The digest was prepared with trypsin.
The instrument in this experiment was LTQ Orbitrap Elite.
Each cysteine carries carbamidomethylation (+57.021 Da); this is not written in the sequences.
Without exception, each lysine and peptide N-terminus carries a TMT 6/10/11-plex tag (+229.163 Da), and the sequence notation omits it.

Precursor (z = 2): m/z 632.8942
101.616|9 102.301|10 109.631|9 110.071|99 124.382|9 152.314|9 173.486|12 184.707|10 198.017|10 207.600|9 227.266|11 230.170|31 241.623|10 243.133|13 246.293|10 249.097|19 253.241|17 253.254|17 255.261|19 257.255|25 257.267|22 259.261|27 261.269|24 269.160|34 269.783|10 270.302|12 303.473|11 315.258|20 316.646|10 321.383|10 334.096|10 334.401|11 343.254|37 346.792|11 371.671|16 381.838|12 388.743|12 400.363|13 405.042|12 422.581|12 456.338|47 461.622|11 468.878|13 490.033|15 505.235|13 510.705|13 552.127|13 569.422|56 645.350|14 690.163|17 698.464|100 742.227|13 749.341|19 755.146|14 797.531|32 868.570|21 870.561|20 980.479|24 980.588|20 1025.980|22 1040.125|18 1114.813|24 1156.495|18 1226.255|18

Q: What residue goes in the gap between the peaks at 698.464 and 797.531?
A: The residue matching the gap of 99.067 is valine (V), residue mass 99.068.

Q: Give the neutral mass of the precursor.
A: Using (m/z − 1.00728) × 2, the mass is 1263.774 Da.

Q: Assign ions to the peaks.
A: 698.464: b4; 110.071: imm H; 569.422: b3; 456.338: b2; 343.254: b1; 269.160: y2; 797.531: b5; 230.170: cleaved tag; 868.570: b6; 315.258: a1

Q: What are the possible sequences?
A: {"LILEVAQHL": "99%"}

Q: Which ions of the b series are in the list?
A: b1, b2, b3, b4, b5 and b6.